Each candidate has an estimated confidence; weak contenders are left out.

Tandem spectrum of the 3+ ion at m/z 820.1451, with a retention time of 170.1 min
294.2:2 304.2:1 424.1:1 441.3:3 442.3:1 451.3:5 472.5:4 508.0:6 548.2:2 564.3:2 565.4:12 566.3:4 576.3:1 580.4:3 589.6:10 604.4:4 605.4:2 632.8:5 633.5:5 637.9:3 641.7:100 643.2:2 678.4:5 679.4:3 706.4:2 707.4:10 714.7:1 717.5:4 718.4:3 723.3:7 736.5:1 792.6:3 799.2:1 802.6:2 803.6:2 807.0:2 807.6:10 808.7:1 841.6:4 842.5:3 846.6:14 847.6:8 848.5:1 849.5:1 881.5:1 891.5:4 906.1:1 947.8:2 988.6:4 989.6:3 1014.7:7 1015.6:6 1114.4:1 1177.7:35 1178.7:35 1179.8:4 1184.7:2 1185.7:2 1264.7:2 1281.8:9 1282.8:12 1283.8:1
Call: [TMTpro]-IVSLEPAYPPVFYLNK[TMTpro]
Match confidence: 99%
Modified residues: a TMTpro tag on the N-terminus and a TMTpro tag on K16
Mass error: -1.4 ppm
Backbone bonds with an ion: 11 of 15
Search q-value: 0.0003
Source protein: Desmoglein-2 (DSG2, Q14126)
Residues: 200-215
Species: Homo sapiens
Residues the ladder does not order: I1-S3, P6-A7, P10-V11
Peak assignments:
294.2 2 ?
304.2 1 ?
424.1 1 ?
441.3 3 ?
442.3 1 ?
451.3 5 y1
472.5 4 ?
508.0 6 ?
548.2 2 ?
564.3 2 ?
565.4 12 y2
566.3 4 y2 M+1
576.3 1 ?
580.4 3 b8-H2O++
589.6 10 b8++
604.4 4 b3
605.4 2 b3 M+1
632.8 5 ?
633.5 5 ?
637.9 3 b9++
641.7 100 y8++
643.2 2 ?
678.4 5 y3
679.4 3 y3 M+1
706.4 2 ?
707.4 10 ?
714.7 1 ?
717.5 4 b4
718.4 3 b4 M+1
723.3 7 ?
736.5 1 ?
792.6 3 ?
799.2 1 ?
802.6 2 ?
803.6 2 ?
807.0 2 y11++
807.6 10 ?
808.7 1 ?
841.6 4 y4
842.5 3 ?
846.6 14 b5
847.6 8 b5 M+1
848.5 1 ?
849.5 1 ?
881.5 1 ?
891.5 4 ?
906.1 1 ?
947.8 2 ?
988.6 4 y5
989.6 3 y5 M+1
1014.7 7 b7
1015.6 6 ?
1114.4 1 ?
1177.7 35 b8
1178.7 35 ?
1179.8 4 ?
1184.7 2 y7
1185.7 2 y7 M+1
1264.7 2 ?
1281.8 9 y8
1282.8 12 ?
1283.8 1 ?

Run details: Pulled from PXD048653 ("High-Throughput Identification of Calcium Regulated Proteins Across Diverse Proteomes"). The sample was taken from Homo sapiens. The sample: strain: HEK293T; material: cell lysate, soluble fraction after heating; treatment: thermal gradient 42-62 °C (PISA); fraction: 3. Protease: trypsin. Instrument: Orbitrap Eclipse, CID. Fragment masses are of low resolution, good to about 0.5 m/z.